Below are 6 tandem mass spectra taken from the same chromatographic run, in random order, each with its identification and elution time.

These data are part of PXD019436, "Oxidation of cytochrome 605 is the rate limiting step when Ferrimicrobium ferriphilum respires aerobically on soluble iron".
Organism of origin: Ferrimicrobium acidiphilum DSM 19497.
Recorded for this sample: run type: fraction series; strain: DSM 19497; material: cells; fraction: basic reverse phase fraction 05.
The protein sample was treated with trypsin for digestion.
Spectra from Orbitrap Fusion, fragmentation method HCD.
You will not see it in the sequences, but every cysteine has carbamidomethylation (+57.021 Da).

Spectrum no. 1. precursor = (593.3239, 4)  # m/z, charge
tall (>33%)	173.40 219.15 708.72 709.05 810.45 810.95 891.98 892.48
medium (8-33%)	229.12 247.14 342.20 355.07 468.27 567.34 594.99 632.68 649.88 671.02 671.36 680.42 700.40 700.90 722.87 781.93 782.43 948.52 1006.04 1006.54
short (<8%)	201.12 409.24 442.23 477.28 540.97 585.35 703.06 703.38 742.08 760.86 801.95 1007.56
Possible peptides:
1) FVLDLYGYTERPVHLVGHVR (very high, 99%)
Labelled peaks: 201.12 [internal-LD-28]; 219.15 [a2]; 229.12 [internal-LD]; 247.14 [b2]; 342.20 [internal-LDL]; 409.24 [y7^2]; 468.27 [y4]; 567.34 [y5]; 585.35 [y10^2]; 594.99 [y15^3]; 632.68 [y16^3]; 649.88 [y11^2]; 671.02 [y17^3]; 671.36 [y17^3 13C]; 680.42 [y6]; 700.40 [y12^2]; 700.90 [y12^2 13C]; 708.72 [y18^3]; 709.05 [y18^3 13C]; 781.93 [y13^2]; 782.43 [y13^2 13C]; 810.45 [y14^2]; 810.95 [y14^2 13C]; 891.98 [y15^2]; 892.48 [y15^2 13C]; 948.52 [y16^2]; 1006.04 [y17^2]; 1006.54 [y17^2 13C]
RT (min): 35.5

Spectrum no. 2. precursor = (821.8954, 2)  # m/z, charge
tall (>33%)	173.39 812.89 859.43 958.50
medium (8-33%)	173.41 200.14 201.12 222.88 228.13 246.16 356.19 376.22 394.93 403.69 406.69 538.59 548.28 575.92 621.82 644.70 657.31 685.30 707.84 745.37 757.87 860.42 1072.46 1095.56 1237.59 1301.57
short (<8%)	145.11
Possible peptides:
1) EVGDFHVNGALEEAR (very high, 99%)
Labelled peaks: 201.12 [a2]; 246.16 [y2]; 356.19 [internal-NGAL]; 548.28 [y10^2]; 621.82 [y11^2]; 657.31 [a6]; 685.30 [b6]; 707.84 [y13^2]; 812.89 [prec-18^2]; 859.43 [y8]; 958.50 [y9]; 1095.56 [y10]
RT (min): 28.9

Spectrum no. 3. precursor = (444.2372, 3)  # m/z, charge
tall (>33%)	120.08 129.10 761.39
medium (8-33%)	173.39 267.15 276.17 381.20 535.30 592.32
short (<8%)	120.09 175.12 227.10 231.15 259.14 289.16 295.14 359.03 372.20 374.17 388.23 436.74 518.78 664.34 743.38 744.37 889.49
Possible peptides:
1) FFFKPEFVNR (very high, 99%)
Labelled peaks: 120.08 [imm F]; 175.12 [y1]; 227.10 [internal-PE]; 267.15 [a2]; 276.17 [internal-FK]; 289.16 [y2]; 295.14 [b2]; 372.20 [y6-18^2]; 374.17 [internal-PEF]; 381.20 [y6^2]; 388.23 [y3]; 436.74 [y7-17^2]; 518.78 [y8^2]; 535.30 [y4]; 592.32 [y9^2]; 664.34 [y5]; 743.38 [y6-18]; 744.37 [y6-17]; 761.39 [y6]; 889.49 [y7]
RT (min): 34.2

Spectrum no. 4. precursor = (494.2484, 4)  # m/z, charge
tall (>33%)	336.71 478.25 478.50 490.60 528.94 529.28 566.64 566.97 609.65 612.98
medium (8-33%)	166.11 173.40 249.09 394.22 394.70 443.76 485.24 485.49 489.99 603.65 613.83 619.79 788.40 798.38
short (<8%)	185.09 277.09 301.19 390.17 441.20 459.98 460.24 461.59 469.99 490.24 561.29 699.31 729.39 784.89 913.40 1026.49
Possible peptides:
1) M[Oxidation]EIDSRPNEVDIVERR (very high, 99%)
Labelled peaks: 166.11 [y2^2]; 249.09 [a2]; 277.09 [b2]; 336.71 [y5^2]; 390.17 [b3]; 394.22 [y6^2]; 441.20 [b4-64]; 443.76 [y7^2]; 461.59 [y11^3]; 478.25 [prec-64^4]; 478.50 [prec-64^4 13C]; 489.99 [prec-17^4]; 490.24 [prec-17^4 13C]; 490.60 [y12^3]; 528.94 [y13^3]; 529.28 [y13^3 13C]; 566.64 [y14^3]; 566.97 [y14^3 13C]; 609.65 [y15^3]; 613.83 [y10^2]
RT (min): 24.3

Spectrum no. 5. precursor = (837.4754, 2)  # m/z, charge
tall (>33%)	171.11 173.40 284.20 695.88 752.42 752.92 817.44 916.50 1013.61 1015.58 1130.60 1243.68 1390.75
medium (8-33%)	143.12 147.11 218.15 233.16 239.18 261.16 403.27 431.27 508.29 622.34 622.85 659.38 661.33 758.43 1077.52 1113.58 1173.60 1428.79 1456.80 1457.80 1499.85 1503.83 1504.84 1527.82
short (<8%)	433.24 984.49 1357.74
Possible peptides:
1) AVLFLDVVRPMSGAAK (very high, 99%)
Labelled peaks: 143.12 [a2]; 147.11 [y1]; 171.11 [b2]; 218.15 [y2]; 233.16 [internal-LF-28]; 261.16 [internal-LF]; 284.20 [b3]; 403.27 [a4]; 431.27 [b4]; 433.24 [y5]; 508.29 [y10^2]; 622.34 [y12^2]; 659.38 [b6]; 661.33 [y7]; 695.88 [y13^2]; 752.42 [y14^2]; 752.92 [y14^2 13C]; 758.43 [b7]; 817.44 [y8]; 916.50 [y9]; 1013.61 [b9]; 1015.58 [y10]; 1113.58 [y11-17]; 1130.60 [y11]; 1243.68 [y12]; 1390.75 [y13]; 1428.79 [a14]; 1456.80 [b14]; 1457.80 [b14 13C]; 1499.85 [a15]; 1503.83 [y14]; 1504.84 [y14 13C]; 1527.82 [b15]
RT (min): 37.6

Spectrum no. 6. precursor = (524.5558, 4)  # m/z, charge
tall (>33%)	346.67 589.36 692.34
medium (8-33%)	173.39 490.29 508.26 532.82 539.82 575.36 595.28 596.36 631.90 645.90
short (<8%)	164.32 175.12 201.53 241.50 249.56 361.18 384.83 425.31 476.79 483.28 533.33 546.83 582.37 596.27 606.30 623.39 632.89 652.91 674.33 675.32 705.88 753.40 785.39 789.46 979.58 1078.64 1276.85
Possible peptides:
1) RPENAGKLIVVIIPSFGER (very high, 99%)
Labelled peaks: 175.12 [y1]; 346.67 [y6^2]; 361.18 [y3]; 425.31 [internal-LIVV]; 490.29 [b9^2]; 508.26 [y4]; 539.82 [b10^2]; 589.36 [b11^2]; 595.28 [y5]; 645.90 [b12^2]; 674.33 [y6-18]; 675.32 [y6-17]; 692.34 [y6]; 753.40 [b7]; 1078.64 [b10]
RT (min): 36.9